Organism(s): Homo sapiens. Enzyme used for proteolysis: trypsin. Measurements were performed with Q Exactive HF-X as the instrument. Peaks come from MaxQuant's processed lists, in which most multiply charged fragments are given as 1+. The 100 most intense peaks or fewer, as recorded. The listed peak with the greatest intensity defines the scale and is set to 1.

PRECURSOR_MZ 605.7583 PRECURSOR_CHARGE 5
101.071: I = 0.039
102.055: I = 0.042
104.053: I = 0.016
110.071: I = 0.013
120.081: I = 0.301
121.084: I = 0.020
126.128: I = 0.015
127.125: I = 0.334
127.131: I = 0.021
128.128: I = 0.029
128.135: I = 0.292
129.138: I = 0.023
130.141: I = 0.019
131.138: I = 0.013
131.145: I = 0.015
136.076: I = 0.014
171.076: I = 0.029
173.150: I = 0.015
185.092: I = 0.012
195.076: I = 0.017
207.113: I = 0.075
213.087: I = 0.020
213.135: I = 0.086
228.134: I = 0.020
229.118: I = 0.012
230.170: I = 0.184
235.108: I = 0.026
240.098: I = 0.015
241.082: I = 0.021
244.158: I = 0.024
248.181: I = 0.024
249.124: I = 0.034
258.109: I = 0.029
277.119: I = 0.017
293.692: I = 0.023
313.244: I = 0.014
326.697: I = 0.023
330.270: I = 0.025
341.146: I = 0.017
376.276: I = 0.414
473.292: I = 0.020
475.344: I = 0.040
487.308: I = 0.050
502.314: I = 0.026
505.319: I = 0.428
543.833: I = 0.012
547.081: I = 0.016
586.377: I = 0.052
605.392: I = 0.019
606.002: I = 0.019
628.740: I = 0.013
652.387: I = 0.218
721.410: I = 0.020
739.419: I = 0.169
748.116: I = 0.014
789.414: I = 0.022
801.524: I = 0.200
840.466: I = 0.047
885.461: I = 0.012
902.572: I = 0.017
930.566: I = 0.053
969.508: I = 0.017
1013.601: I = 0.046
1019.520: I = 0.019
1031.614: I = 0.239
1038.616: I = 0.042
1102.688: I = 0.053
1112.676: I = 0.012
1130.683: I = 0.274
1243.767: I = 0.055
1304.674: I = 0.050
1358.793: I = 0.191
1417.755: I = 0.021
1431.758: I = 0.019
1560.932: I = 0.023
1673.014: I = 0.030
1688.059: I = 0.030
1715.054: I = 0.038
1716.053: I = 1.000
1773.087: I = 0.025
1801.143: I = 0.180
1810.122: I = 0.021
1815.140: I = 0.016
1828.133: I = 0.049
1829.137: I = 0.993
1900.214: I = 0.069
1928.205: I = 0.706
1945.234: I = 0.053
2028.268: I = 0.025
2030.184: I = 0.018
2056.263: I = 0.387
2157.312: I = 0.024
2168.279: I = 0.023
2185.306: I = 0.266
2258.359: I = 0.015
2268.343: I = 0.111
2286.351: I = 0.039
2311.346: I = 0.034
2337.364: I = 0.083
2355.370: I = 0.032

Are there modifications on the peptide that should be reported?
Reportable modification: yes; a TMT 6/10/11-plex tag on the N-terminus, a TMT 6/10/11-plex tag on K1, a TMT 6/10/11-plex tag on K9 and a TMT 6/10/11-plex tag on K18.

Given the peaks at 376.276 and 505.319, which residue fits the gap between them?
Gap 129.043: glutamate (E), residue mass 129.043.

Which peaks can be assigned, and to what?
y1+ 376.276
y2+ 505.319
y3+ 652.387
y3++ 326.697
y4+ 739.419
y5+ 840.466
y6+ 969.508
b3+ 801.524
b4+ 930.566
b5+ 1031.614
b6+ 1130.683
b7+ 1243.767
b8+ 1358.793
b9+ 1716.053
b10+ 1829.137
b11+ 1928.205
b12+ 2056.263
b13+ 2185.306
b14+ 2286.351
y2-H2O+ 487.308
y2-H2O++ 244.158
y4-H2O+ 721.410
b5-H2O+ 1013.601
b6-H2O+ 1112.676
b13-NH3+ 2168.279
b14-H2O+ 2268.343
b15-H2O+ 2355.370
a4+ 902.572
a6+ 1102.688
a9+ 1688.059
a10+ 1801.143
a11+ 1900.214
a12+ 2028.268
a13+ 2157.312
a14+ 2258.359
int. SF-CO 207.113
int. VQ 228.134
int. LD 229.118
int. SF 235.108
int. QE-H2O 240.098
int. FE-CO 249.124
int. QE 258.109
int. FE 277.119
int. DK(tmt) 473.292
int. LDK(tmt) 586.377
imm. Q 101.071
imm. E 102.055
imm. F 120.081
tag ion 230.170
reporter ion 126.128
reporter ion 127.125
reporter ion 127.131
reporter ion 128.128
reporter ion 128.135
reporter ion 129.138
reporter ion 130.141
reporter ion 131.138
reporter ion 131.145
imm. F iso1 121.084

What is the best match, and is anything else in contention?
- (tmt)-K(tmt)VDETVLDK(tmt)IVQETSFEK(tmt) - 99%